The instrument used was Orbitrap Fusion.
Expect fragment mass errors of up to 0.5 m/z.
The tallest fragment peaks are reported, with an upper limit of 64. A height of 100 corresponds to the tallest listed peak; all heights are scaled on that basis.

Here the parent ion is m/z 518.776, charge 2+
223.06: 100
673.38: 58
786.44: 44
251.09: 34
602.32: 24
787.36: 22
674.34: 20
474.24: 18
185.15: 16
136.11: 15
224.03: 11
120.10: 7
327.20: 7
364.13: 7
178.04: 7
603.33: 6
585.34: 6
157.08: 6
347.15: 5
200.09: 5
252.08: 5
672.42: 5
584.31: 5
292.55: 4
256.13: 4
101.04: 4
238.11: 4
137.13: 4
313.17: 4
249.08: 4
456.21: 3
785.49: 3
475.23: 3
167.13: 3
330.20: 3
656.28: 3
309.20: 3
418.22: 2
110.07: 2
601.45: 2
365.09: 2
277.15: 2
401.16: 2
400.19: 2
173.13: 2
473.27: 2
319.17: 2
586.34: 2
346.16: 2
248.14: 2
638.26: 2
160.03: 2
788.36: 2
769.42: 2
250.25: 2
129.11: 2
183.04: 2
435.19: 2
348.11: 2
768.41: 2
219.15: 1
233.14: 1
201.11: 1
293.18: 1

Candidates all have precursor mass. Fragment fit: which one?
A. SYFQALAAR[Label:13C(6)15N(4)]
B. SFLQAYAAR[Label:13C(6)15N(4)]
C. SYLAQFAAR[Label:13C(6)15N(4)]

C, peptide SYLAQFAAR[Label:13C(6)15N(4)].

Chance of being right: 99%
Peak annotations: 223.06 is a2; 673.38 is y6; 786.44 is y7; 251.09 is b2; 602.32 is y5; 787.36 is y7+i; 674.34 is y6+i; 474.24 is y4; 185.15 is y1; 136.11 is Y immonium; 120.10 is F immonium; 327.20 is y3; 364.13 is b3; 603.33 is y5+i; 585.34 is y5-NH3; 584.31 is y5-H2O; 256.13 is y2; 456.21 is y4-H2O; 167.13 is y1-H2O; 656.28 is y6-NH3; 309.20 is y3-H2O; 365.09 is b3+i; 586.34 is y5-NH3+i